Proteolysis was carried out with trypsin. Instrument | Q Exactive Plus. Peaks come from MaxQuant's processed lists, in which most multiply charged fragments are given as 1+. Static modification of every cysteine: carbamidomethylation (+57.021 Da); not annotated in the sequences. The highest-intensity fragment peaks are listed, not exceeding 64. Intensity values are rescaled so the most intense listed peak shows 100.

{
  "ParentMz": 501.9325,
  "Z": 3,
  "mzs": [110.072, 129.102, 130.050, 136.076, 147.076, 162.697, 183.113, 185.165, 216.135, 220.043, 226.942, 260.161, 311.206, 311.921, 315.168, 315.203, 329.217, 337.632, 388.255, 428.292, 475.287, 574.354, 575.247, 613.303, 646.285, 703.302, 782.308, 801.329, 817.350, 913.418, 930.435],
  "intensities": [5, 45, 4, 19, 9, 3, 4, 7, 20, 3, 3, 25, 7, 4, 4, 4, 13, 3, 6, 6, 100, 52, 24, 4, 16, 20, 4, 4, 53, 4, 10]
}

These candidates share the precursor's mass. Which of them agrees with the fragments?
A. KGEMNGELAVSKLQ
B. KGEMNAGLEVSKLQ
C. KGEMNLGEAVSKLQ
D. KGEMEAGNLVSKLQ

D fits best.

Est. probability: 0.99
Fragment matches: {"147.076": "y1", "260.161": "y2", "388.255": "y3", "475.287": "y4", "574.354": "y5", "315.168": "b3", "575.247": "b5", "646.285": "b6", "703.302": "b7", "817.350": "b8", "930.435": "b9", "130.050": "y1-NH3", "216.135": "internal SK", "311.206": "internal SKL-H2O", "315.203": "internal VSK", "329.217": "internal SKL"}